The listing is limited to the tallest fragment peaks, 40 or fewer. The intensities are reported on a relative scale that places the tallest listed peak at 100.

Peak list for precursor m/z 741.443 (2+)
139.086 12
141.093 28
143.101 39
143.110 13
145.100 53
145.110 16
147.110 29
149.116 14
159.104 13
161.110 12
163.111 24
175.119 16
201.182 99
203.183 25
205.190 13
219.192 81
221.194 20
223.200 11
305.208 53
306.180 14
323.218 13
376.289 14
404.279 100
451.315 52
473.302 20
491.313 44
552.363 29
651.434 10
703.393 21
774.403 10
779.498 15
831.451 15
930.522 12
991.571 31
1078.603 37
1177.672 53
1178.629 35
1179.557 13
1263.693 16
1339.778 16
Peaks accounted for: 451.315 is y1, 552.363 is y2, 651.434 is y3, 779.498 is y4, 991.571 is y6, 1078.603 is y7, 404.279 is b1, 491.313 is b2, 703.393 is b4, 831.451 is b5, 930.522 is b6, 473.302 is b2-H2O, 376.289 is a1
Plausible peptides:
1. (itraq8)-VSPDQVTK(itraq8) [0.99]
Formula: C51[13C]14H112N16[15N]2O20 | Matched intensity: 35% | Bond coverage: 6 of 7 | Source protein: Myosin-IA (C7M84_000161, A0A423TXC1) | Position in protein: 461-468 | Taxon: Penaeus vannamei | Precursor neutral mass: 1480.871 Da | Order not fixed by the main ion series: P3-D4

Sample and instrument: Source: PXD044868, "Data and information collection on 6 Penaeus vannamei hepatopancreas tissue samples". The sample is from Penaeus vannamei. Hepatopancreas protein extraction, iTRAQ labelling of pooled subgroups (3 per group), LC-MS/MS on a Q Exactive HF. Conditions of this sample: material: hepatopancreas; treatment: white spot syndrome virus infection; time: 12 h post infection. Digestion: trypsin. These spectra were measured on Q Exactive HF.